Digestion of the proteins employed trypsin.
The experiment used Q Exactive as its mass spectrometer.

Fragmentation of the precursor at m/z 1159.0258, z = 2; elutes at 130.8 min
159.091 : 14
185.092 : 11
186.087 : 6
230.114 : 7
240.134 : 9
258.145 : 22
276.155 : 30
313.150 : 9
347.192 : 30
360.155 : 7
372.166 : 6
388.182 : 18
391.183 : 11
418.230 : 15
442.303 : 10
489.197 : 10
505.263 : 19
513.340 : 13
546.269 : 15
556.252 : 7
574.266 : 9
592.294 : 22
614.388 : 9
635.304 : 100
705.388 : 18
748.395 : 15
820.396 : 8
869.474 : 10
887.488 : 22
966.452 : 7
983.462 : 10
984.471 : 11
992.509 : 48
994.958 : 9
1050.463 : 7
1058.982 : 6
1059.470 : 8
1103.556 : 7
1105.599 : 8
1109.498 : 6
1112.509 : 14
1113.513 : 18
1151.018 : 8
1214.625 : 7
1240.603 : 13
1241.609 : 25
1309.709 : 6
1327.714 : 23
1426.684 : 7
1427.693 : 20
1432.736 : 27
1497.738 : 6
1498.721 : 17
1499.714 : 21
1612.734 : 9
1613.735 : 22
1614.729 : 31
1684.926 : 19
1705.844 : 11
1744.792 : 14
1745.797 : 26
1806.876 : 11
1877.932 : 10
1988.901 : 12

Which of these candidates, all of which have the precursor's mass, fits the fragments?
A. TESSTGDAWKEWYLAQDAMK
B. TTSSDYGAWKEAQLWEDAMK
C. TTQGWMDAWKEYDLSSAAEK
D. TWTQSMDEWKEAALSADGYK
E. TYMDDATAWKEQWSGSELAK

C, sequence TTQGWMDAWKEYDLSSAAEK. Matched b and y fragment ions: 1 for A, 0 for B, 14 for C, 0 for D and 2 for E.

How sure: 99%
Labelled peaks: 347.19 y3, 276.16 y2, 592.29 y6, 258.15 y2-H2O, 505.26 y5, 1113.51 y10 M+1, 388.18 b4, 546.27 a5, 418.23 y4, 1112.51 y10, 159.09 W immonium, 1240.60 y11, 984.47 y9 M+1, 185.09 b2-H2O, 983.46 y9, 313.15 b3-H2O, 1612.73 y14, 574.27 b5, 820.40 y8, 966.45 y9-NH3, 1426.68 y12, 230.11 int(SAA), 556.25 b5-H2O, 1497.74 y13, 372.17 int(QGW)